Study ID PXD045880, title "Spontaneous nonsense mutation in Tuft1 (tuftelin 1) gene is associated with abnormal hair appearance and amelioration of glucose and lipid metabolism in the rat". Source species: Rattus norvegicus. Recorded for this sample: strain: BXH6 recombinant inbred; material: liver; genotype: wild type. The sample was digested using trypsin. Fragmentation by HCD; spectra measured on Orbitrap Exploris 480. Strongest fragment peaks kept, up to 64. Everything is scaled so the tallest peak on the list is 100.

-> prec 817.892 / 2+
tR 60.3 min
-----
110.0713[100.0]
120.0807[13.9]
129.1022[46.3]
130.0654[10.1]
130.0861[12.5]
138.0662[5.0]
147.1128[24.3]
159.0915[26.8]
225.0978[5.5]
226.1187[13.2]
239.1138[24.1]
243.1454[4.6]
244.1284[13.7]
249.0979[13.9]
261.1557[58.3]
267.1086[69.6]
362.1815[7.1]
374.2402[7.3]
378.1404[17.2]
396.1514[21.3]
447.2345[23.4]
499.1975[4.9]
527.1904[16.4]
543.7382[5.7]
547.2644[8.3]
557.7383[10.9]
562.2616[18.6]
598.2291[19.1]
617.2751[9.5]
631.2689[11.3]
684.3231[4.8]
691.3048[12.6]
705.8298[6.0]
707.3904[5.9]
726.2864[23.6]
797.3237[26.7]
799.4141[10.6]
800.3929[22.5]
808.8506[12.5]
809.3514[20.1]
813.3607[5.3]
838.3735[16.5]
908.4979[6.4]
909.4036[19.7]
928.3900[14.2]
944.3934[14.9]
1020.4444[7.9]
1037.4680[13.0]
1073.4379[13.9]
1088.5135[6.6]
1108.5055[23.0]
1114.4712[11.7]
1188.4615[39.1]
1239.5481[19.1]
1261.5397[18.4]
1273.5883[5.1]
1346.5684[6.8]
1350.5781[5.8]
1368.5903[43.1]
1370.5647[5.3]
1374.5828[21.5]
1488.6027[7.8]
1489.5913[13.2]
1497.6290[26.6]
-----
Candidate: (-17.03)-QLHGQHEDWFINK
Confidence in the match: very strong
Mods: cyclisation to pyroglutamate on the N-terminus; Elemental formula: C75H103N21O21; Theoretical neutral mass: 1633.7637 Da; Intensity explained: 37%; Protein match: Deoxyguanosine kinase (Dguok, D3ZDE4); Location: 277-289; Precursor neutral mass: 1633.769 Da; Residues the ladder does not order: Q1-L2, G4-Q5
Peaks accounted for: 110.0713 (immonium H), 120.0807 (immonium F), 129.1022 (y1-H2O), 130.0861 (y1-NH3), 147.1128 (y1), 159.0915 (immonium W), 243.1454 (y2-H2O), 244.1284 (y2-NH3), 261.1557 (y2), 362.1815 (b3), 374.2402 (y3), 547.2644 (b5), 557.7383 (b9++), 631.2689 (b10++), 684.3231 (b6), 705.8298 (y11++), 707.3904 (y5), 813.3607 (b7), 928.3900 (b8), 1088.5135 (y8), 1114.4712 (b9), 1261.5397 (b10), 1273.5883 (y10)
Looks chimeric with: HEEMAQAFEDWNK, 2+, precursor 817.85. Ions: 267.1086 (b2), 396.1514 (b3), 447.2345 (y3), 527.1904 (b4), 562.2616 (y4), 598.2291 (b5), 691.3048 (y5), 726.2864 (b6), 797.3237 (b7), 838.3735 (y6), 909.4036 (y7), 944.3934 (b8), 1037.4680 (y8), 1073.4379 (b9), 1108.5055 (y9), 1188.4615 (b10), 1239.5481 (y10), 1368.5903 (y11), 1497.6290 (y12)